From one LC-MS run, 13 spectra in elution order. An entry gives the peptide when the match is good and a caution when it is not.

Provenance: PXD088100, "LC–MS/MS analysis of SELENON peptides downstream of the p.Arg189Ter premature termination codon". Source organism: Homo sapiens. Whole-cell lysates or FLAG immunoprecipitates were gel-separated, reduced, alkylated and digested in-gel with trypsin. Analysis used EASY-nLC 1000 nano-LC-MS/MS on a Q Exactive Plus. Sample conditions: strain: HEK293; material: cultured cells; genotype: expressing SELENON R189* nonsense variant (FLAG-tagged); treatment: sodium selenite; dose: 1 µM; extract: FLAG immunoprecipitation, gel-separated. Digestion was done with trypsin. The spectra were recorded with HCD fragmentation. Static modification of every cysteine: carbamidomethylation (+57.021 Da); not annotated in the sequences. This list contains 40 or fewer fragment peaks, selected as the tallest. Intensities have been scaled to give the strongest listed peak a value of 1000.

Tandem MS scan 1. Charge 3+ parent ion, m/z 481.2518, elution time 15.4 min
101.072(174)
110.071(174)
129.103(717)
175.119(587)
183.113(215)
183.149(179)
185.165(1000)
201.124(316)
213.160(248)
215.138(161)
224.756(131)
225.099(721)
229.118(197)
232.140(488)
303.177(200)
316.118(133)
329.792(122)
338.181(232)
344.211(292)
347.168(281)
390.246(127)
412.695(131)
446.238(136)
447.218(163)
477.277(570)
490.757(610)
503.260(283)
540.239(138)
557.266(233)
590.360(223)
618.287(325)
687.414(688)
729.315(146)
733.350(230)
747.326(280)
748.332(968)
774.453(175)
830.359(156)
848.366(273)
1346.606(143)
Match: SHISDQSPLSSKR
Estimated confidence: 99%
Other candidates: none close
Interpreted peaks: 101.072: immonium Q, 110.071: immonium H, 175.119: y1, 225.099: b2, 338.181: b3, 344.211: y6++, 390.246: y3, 477.277: y4, 540.239: b5, 590.360: y5, 687.414: y6, 774.453: y7

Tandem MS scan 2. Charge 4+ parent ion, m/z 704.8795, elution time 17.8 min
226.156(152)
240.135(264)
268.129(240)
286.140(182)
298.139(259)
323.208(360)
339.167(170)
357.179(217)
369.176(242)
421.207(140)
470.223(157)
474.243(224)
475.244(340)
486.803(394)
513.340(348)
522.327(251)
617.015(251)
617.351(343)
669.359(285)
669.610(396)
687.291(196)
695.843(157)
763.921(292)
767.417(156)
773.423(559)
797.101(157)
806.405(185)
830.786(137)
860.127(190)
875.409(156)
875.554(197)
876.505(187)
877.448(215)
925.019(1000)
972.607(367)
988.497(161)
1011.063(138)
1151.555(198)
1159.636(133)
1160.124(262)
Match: AAPSTAPAEATPPKPGEAEAPPKHPGVLK
Estimated confidence: 90%
Other candidates: none close
Interpreted peaks: 226.156: int. PK, 240.135: b3, 268.129: int. PST-H2O, 286.140: int. PST, 298.139: int. PAE, 323.208: int. PPK, 357.179: int. APST, 369.176: int. APAE, 470.223: int. PAEAT, 486.803: y9++, 513.340: y5, 522.327: y10++, 617.015: y18+++, 617.351: y18+++ 13C, 669.359: y27++++, 669.610: y27++++ 13C, 763.921: y15++, 773.423: y23+++, 797.101: y24+++, 830.786: y25+++, 875.554: y8, 876.505: y17++, 925.019: y18++, 972.607: y9, 1011.063: y20++, 1159.636: y23++

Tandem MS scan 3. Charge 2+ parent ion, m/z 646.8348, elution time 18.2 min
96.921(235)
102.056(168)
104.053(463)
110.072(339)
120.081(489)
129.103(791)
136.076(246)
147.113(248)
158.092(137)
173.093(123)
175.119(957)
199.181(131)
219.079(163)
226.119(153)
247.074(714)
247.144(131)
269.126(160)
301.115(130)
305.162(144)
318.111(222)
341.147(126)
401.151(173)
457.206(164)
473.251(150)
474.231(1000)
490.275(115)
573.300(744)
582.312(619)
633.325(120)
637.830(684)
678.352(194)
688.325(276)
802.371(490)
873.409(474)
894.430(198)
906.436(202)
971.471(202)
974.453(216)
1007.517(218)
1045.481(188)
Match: ERLSETSPAFR
Estimated confidence: 99%
Other candidates: none close
Interpreted peaks: 102.056: a1, 120.081: immonium F, 158.092: y1-NH3, 175.119: y1, 269.126: b2-NH3, 305.162: y2-NH3, 473.251: y4-NH3, 490.275: y4, 573.300: y10-H2O++, 582.312: y10++, 637.830: precursor-H2O++, 678.352: y6, 894.430: y8, 971.471: b9, 1007.517: y9

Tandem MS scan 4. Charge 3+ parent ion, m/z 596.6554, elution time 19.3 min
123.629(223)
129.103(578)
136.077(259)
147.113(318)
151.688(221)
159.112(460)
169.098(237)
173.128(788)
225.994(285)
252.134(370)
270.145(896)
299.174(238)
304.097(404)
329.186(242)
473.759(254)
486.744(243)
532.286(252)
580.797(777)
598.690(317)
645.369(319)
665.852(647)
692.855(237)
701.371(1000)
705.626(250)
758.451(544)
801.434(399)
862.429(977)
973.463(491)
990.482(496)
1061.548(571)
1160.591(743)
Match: VSTVAGIGIQGTDKEGGAK
Estimated confidence: 90%
Other candidates: none close
Interpreted peaks: 129.103: y1-H2O, 147.113: y1, 159.112: a2, 169.098: b2-H2O, 270.145: b3-H2O, 299.174: int. GIQ, 486.744: y10-H2O++, 580.797: y12++, 665.852: y14++, 692.855: y15-NH3++, 701.371: y15++, 801.434: y17++, 862.429: y9, 973.463: y10-NH3, 990.482: y10, 1160.591: y12

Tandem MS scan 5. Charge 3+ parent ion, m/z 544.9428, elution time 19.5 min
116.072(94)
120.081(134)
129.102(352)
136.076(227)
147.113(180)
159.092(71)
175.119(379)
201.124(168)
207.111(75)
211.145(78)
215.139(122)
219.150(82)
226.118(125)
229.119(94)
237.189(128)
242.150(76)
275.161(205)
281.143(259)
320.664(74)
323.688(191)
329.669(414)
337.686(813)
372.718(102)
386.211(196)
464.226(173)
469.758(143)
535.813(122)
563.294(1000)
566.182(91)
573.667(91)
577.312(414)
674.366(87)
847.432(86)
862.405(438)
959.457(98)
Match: SGYRLPPPSDPQYR
Estimated confidence: 90%
Other candidates: none close
Interpreted peaks: 136.076: immonium Y, 175.119: y1, 211.145: int. LP, 226.118: int. PQ, 337.686: b6++, 386.211: b7++, 464.226: b4, 563.294: y4, 577.312: b5, 674.366: b6, 862.405: y7, 959.457: y8

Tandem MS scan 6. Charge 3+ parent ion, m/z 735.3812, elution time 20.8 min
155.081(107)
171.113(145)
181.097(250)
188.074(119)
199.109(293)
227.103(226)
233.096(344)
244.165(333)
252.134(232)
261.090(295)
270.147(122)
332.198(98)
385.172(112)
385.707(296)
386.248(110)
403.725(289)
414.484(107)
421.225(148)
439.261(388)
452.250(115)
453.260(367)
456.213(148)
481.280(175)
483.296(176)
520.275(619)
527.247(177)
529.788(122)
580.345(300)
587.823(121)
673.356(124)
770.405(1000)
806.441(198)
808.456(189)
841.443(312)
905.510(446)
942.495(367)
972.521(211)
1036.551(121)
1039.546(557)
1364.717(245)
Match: MEPPASKVPEVPTAPATDAAPK
Estimated confidence: 90%
Other candidates: none close
Interpreted peaks: 171.113: int. PT-CO, 181.097: int. PT-H2O, 199.109: int. PT, 227.103: int. EP, 233.096: a2, 244.165: y2, 252.134: int. PTA-H2O, 261.090: b2, 270.147: int. PTA, 385.172: int. PATD, 385.707: y8++, 421.225: y9++, 456.213: int. PATDA, 481.280: int. PPASK, 483.296: int. PASKV, 520.275: y11++, 527.247: int. PATDAA, 580.345: int. PPASKV, 673.356: y7, 770.405: y8, 841.443: y9, 942.495: y10, 972.521: y20++, 1039.546: y11, 1364.717: y14

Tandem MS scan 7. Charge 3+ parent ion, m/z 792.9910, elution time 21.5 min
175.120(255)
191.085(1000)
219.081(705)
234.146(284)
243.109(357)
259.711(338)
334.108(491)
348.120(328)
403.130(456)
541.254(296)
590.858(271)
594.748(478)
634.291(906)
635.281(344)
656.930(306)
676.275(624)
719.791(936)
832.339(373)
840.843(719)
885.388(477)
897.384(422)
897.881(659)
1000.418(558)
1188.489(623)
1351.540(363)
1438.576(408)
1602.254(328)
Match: SMDSYLNQSYGMDNHSGGGGGSR
Estimated confidence: 99%
Other candidates: none close
Interpreted peaks: 175.120: y1, 191.085: a2, 219.081: b2, 243.109: int. NQ, 334.108: b3, 403.130: b4-H2O, 594.748: y13++, 634.291: y8, 676.275: y14++, 719.791: y15++, 832.339: y17-NH3++, 840.843: y17++, 885.388: y10, 897.384: y18++, 897.881: y18++ 13C, 1000.418: y11, 1188.489: y13, 1351.540: y14, 1438.576: y15

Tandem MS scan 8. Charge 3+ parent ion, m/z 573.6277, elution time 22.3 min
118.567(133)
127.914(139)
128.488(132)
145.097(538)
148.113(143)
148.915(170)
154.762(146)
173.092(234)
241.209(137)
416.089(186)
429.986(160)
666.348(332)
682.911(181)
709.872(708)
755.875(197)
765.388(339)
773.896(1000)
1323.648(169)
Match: TAQSGALRDVSEELSR
Estimated confidence: 60%
Other candidates: something else (prob. 40%)
Interpreted peaks: 145.097: a2, 173.092: b2, 666.348: y12++, 709.872: y13++, 765.388: y14-NH3++, 773.896: y14++

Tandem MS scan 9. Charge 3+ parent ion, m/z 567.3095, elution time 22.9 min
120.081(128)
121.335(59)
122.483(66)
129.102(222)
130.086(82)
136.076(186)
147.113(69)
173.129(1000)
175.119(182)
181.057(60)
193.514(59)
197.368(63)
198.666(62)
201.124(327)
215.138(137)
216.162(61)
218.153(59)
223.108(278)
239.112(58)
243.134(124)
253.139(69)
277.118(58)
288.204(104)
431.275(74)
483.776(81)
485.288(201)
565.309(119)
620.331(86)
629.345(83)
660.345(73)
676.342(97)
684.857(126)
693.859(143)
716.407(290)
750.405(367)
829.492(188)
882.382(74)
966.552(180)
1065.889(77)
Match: SLLEQYHLGLDQKR
Estimated confidence: 99%
Other candidates: none close
Interpreted peaks: 136.076: immonium Y, 173.129: a2, 175.119: y1, 201.124: b2, 215.138: int. LE-CO, 243.134: int. LE, 431.275: y3, 483.776: y8++, 565.309: y9++, 620.331: y10-H2O++, 629.345: y10++, 684.857: y11-H2O++, 693.859: y11++, 716.407: y6, 750.405: y12++, 829.492: y7, 966.552: y8

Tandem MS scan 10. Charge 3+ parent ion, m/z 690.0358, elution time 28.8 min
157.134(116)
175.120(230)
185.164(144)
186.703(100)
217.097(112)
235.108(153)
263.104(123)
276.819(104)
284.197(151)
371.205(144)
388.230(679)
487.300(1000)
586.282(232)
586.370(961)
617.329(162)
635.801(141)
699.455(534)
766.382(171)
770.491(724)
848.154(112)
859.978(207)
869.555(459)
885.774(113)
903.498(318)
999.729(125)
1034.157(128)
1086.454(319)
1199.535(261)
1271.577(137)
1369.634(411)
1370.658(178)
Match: FDSSYDRNTLVAIVVGVGR
Estimated confidence: 99%
Other candidates: none close
Interpreted peaks: 175.120: y1, 235.108: a2, 263.104: b2, 284.197: int. LVA, 371.205: y4-NH3, 388.230: y4, 487.300: y5, 586.370: y6, 699.455: y7, 770.491: y8, 859.978: y16++, 869.555: y9, 903.498: y17++, 1086.454: b9, 1199.535: b10, 1369.634: b12

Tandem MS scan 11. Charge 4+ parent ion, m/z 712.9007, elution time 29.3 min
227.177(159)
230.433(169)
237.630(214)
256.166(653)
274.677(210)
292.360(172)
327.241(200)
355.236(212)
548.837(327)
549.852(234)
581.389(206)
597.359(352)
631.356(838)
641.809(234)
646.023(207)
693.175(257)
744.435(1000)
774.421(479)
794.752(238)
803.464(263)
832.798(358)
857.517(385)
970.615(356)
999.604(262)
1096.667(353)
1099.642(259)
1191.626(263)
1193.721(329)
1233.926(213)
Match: ALAVLGEEGTRPEALELELLLSSGRPK
Estimated confidence: 90%
Other candidates: none close
Interpreted peaks: 256.166: b3, 327.241: a4, 355.236: b4, 631.356: y6, 744.435: y7, 857.517: y8, 970.615: y9, 1099.642: y10

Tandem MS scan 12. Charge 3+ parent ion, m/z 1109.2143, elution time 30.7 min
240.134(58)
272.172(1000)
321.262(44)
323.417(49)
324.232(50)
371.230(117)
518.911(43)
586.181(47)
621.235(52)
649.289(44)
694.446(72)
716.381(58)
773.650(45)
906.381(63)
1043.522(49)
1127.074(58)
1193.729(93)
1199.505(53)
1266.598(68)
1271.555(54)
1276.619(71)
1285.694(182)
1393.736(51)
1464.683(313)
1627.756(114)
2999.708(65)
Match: EKIPIIVGDYGPMWVYPTSTFDCVVADPR
Estimated confidence: 60%
Other candidates: something else (prob. 40%)
Interpreted peaks: 240.134: b2-H2O, 272.172: y2, 371.230: b3, 649.289: int. PTSTFD, 694.446: b6, 1266.598: y11, 1464.683: y13, 1627.756: y14

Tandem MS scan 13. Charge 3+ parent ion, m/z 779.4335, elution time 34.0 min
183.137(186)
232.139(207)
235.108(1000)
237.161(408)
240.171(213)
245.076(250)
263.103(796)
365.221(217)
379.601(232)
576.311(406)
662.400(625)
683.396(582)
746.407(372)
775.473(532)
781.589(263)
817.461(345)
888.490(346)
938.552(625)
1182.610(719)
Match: ALLGSMPGLMPPGLLAAAVSGLGSR
Estimated confidence: 60%
Other candidates: something else (prob. 40%)
Interpreted peaks: 365.221: int. PPGL, 576.311: y6, 683.396: y15++, 817.461: y9, 888.490: y10